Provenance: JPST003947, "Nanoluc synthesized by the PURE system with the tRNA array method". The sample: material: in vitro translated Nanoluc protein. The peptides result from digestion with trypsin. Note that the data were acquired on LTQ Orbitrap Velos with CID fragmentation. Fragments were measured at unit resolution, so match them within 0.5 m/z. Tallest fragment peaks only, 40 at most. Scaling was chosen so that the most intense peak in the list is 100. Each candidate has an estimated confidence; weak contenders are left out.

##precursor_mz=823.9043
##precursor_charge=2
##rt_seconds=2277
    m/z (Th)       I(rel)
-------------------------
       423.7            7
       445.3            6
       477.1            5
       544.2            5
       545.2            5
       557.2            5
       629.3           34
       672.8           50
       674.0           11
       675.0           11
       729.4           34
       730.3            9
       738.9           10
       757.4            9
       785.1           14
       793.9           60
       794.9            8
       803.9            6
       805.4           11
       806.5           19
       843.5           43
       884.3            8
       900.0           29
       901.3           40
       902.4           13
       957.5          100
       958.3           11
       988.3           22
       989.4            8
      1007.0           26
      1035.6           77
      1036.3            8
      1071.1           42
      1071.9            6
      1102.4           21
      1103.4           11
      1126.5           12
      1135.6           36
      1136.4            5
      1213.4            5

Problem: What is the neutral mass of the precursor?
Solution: 1645.794 Da = 2 × (m/z − 1.00728).

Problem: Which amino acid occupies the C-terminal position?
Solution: Arginine, symbol R.

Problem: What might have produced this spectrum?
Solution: GLENMNSPEMVAAKR
Confidence in the match: 0.99

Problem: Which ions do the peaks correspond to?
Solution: 445.3 is y4, 544.2 is y5, 675.0 is y6, 901.3 is y8, 988.3 is y9, 1102.4 is y10, 738.9 is y13++, 545.2 is b5, 843.5 is b8, 884.3 is y8-NH3, 902.4 is y8 isotope, 989.4 is y9 isotope

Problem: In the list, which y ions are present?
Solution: y4, y5, y6, y8, y9, y10 and y13.